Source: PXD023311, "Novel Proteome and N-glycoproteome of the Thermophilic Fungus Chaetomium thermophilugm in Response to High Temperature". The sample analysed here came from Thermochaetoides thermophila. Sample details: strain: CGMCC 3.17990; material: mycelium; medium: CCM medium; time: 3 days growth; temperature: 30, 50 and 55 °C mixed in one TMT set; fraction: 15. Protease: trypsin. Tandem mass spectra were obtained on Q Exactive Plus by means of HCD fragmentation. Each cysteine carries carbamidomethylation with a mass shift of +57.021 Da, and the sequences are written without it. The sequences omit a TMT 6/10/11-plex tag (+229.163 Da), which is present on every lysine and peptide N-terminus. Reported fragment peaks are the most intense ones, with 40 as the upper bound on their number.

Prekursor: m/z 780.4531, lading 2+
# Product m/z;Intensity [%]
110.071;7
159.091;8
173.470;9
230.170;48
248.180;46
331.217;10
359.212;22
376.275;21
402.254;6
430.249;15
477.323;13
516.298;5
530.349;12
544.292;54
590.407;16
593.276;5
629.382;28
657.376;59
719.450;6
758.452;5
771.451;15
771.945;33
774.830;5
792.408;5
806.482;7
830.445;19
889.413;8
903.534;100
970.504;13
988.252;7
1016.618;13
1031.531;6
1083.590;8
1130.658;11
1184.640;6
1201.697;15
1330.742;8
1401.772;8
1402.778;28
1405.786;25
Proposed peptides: {"EANLPSELTK": "99%"}
Precursor error: -3.6 ppm; Explained intensity: 71%; Cleavages seen: 9 of 9; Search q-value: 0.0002; Protein match: DNA-directed RNA polymerase III subunit RPC9 (CTHT_0004750, G0RXY7); Measured neutral mass: 1558.892 Da
What each peak is: {"y(1)+": 376.275, "y(2)+": 477.323, "y(3)+": 590.407, "y(4)+": 719.450, "y(5)+": 806.482, "y(6)+": 903.534, "y(7)+": 1016.618, "y(8)+": 1130.658, "y(9)+": 1201.697, "b(1)+": 359.212, "b(2)+": 430.249, "b(3)+": 544.292, "b(4)+": 657.376, "b(7)+": 970.504, "b(8)+": 1083.590, "b(9)+": 1184.640, "a(1)+": 331.217, "a(2)+": 402.254, "a(3)+": 516.298, "a(4)+": 629.382, "precursor-H2O++": 771.451, "precursor-NH3++": 771.945, "whole tag": 230.170}